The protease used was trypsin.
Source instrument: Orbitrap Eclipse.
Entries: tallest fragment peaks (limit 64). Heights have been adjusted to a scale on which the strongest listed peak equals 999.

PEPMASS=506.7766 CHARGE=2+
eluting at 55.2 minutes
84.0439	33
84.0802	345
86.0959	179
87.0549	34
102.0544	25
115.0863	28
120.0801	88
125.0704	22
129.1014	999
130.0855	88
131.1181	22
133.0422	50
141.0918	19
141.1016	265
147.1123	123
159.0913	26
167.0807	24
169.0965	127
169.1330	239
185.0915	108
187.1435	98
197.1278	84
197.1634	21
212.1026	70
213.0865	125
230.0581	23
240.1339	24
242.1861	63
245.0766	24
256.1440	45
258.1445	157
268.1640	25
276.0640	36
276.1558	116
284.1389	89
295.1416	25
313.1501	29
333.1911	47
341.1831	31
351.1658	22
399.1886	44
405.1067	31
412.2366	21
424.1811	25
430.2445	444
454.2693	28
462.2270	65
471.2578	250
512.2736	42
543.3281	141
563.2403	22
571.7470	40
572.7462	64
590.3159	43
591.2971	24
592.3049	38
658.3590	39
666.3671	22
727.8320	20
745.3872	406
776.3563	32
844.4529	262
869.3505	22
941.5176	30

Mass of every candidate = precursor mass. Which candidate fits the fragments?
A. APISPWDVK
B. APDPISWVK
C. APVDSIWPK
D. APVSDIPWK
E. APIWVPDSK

Option D, APVSDIPWK. The matched b and y ions number 5 for A, 5 for B, 9 for C, 11 for D and 5 for E.

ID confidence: near certain
Ions assigned:
* 84.0802 = Imm-K-NH3
* 86.0959 = Imm-L/I
* 129.1014 = y1-H2O
* 130.0855 = y1-NH3
* 141.1016 = a2
* 147.1123 = y1
* 159.0913 = Imm-W
* 169.0965 = b2
* 268.1640 = b3
* 333.1911 = y2
* 399.1886 = internal-PVSD
* 412.2366 = y3-H2O
* 430.2445 = y3
* 471.2578 = y8^2+
* 512.2736 = internal-PVSDI
* 543.3281 = y4
* 658.3590 = y5
* 745.3872 = y6
* 844.4529 = y7
* 941.5176 = y8